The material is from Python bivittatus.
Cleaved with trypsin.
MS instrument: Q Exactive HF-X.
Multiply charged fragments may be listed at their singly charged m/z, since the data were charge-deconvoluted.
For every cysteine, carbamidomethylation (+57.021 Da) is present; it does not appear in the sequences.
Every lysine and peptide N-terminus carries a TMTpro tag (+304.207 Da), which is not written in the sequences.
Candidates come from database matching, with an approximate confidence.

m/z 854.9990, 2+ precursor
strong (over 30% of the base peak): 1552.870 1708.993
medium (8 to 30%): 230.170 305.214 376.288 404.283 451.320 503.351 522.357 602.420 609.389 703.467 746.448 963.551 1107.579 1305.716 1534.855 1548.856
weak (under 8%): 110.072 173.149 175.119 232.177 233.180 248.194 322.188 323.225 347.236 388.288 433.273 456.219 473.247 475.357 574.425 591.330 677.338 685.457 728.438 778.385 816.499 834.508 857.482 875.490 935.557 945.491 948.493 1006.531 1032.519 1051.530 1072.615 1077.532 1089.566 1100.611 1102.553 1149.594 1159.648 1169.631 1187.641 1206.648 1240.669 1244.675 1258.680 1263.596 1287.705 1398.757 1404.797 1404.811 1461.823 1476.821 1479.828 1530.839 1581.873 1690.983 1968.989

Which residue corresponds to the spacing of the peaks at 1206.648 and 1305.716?
Peak-to-peak difference 99.068; matches valine (V), residue mass 99.068.

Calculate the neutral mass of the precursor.
That works out to 1707.983 Da: (m/z − 1.00728) × 2.

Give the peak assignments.
110.072 is immonium H, 305.214 is intact tag, 376.288 is a1+, 404.283 is b1+, 451.320 is y1+, 475.357 is a2+, 503.351 is b2+, 522.357 is y2+, 574.425 is a3+, 602.420 is b3+, 609.389 is y3+, 685.457 is b4-H2O+, 703.467 is b4+, 728.438 is y4-H2O+, 746.448 is y4+, 816.499 is b5-H2O+, 834.508 is b5+, 857.482 is y5-H2O+, 875.490 is y5+, 935.557 is a6+, 963.551 is b6+, 1006.531 is y6+, 1072.615 is a7+, 1089.566 is y7-H2O+, 1100.611 is b7+, 1107.579 is y7+, 1159.648 is a8+, 1169.631 is b8-H2O+, 1187.641 is b8+, 1206.648 is y8+, 1240.669 is b9-H2O+, 1258.680 is b9+, 1287.705 is y9-H2O+, 1305.716 is y9+, 1708.993 is parent+

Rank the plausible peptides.
1. VVVTMEHSAK	99%